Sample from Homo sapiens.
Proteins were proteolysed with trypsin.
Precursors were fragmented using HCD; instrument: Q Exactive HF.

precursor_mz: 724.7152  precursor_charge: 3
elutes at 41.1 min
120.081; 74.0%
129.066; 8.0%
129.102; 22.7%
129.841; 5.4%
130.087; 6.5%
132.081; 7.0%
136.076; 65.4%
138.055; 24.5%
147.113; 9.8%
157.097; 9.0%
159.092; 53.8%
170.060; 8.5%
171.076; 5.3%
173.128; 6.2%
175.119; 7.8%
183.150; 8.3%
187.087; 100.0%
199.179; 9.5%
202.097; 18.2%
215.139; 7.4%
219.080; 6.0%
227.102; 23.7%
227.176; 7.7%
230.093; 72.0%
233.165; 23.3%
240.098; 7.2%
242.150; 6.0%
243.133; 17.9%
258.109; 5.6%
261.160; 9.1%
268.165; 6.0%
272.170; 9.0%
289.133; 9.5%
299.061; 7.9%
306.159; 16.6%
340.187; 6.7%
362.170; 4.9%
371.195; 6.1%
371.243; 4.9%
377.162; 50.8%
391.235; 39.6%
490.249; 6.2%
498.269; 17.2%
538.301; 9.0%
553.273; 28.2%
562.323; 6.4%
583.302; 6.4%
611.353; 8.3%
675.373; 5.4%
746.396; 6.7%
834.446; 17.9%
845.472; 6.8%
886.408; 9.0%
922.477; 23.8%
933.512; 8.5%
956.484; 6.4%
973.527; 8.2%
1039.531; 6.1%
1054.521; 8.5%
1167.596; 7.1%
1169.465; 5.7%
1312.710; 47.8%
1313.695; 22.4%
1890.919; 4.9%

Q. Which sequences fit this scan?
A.
* (carb)-WFLLEQPEIQVAHFPFK | 0.85

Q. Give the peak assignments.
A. 147.113 is y1 | 391.235 is y3 | 538.301 is y4 | 675.373 is y5 | 746.396 is y6 | 845.472 is y7 | 973.527 is y8 | 1312.710 is y11 | 230.093 is b1 | 377.162 is b2 | 490.249 is b3 | 129.102 is y1-H2O | 130.087 is y1-NH3 | 956.484 is y8-NH3 | 202.097 is a1 | 340.187 is int. PEI | 371.195 is int. LEQ | 120.081 is immonium F | 159.092 is immonium W

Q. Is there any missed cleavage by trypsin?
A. No.